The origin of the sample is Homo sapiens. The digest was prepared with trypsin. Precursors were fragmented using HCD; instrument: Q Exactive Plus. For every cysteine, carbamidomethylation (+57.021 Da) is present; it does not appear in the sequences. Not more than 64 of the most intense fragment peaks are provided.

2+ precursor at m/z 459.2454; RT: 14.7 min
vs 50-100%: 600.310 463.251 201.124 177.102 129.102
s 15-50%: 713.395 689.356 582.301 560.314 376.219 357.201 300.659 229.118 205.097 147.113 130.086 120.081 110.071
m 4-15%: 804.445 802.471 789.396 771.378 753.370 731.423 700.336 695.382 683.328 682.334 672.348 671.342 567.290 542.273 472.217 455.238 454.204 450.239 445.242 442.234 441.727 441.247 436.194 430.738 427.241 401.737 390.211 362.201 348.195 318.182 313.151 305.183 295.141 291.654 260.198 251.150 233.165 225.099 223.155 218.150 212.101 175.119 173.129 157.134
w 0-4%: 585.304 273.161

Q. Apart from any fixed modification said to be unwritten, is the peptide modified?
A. No, none to report.

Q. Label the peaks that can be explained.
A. 147.11 y(1), 218.15 y(2), 376.22 y(4), 463.25 y(5), 600.31 y(6), 300.66 y(6)++, 713.40 y(7), 357.20 y(7)++, 430.74 y(8)++, 205.10 b(2), 318.18 b(3), 455.24 b(4), 542.27 b(5), 700.34 b(7), 771.38 b(8), 129.10 y(1)-H2O, 130.09 y(1)-NH3, 201.12 y(2)-NH3, 445.24 y(5)-H2O, 582.30 y(6)-H2O, 291.65 y(6)-H2O++, 695.38 y(7)-H2O, 348.20 y(7)-H2O++, 682.33 b(7)-H2O, 753.37 b(8)-H2O, 177.10 a(2), 672.35 a(7), 450.24 parent-H2O++, 223.16 internal-LH-CO, 225.10 internal-HS, 251.15 internal-LH, 110.07 imm H, 120.08 imm F

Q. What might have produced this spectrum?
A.
1. GFLHSGTAK - 99%